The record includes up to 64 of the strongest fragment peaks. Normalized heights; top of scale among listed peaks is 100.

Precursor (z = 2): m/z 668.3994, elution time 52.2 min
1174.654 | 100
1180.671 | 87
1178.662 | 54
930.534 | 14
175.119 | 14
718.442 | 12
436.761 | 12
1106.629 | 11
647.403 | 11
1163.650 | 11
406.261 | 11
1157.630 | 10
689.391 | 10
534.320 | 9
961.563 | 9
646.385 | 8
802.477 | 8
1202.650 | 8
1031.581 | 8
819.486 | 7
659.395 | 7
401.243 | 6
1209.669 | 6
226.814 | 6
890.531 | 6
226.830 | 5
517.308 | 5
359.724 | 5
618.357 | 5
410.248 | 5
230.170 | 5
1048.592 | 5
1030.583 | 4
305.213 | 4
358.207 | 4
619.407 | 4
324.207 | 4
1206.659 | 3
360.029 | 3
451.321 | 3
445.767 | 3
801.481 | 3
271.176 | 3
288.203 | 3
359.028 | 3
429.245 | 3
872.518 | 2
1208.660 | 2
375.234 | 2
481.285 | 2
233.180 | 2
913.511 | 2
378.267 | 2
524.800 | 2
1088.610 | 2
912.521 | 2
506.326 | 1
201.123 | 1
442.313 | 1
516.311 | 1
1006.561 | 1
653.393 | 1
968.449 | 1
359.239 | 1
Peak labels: y9 = 930.534, y1 = 175.119, b4 = 718.442, b3 = 647.403, b1 = 406.261, y7 = 689.391, b2 = 534.320, b7 = 961.563, y8 = 802.477, b5 = 819.486, prec-H2O 2+ = 659.395, b6 = 890.531, y5 = 517.308, y6 = 618.357, b8 = 1048.592, b8-H2O = 1030.583, cleaved tag = 305.213, y3-NH3 = 358.207, a3 = 619.407, b5-H2O = 801.481, y2-NH3 = 271.176, y2 = 288.203, y4-NH3 = 429.245, b6-H2O = 872.518, y3 = 375.234, y9-NH3 = 913.511, a1 = 378.267, y9-H2O = 912.521, a2 = 506.326, b2-H2O = 516.311
Interpretation: [TMTpro]-TQLATAASLR - 0.99
Modifications: a TMTpro tag on the N-terminus; Molecular formula: C51[13C]7H103N15[15N]2O18; Calculated mass: 1334.7843 Da; Error: -0.0 ppm; Share of listed intensity explained: 31%; Bond coverage: 9 of 9; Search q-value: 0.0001; Stretches of unproven order: none

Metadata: Digest: trypsin. The mass spectrometer used for acquisition was Orbitrap Fusion Lumos.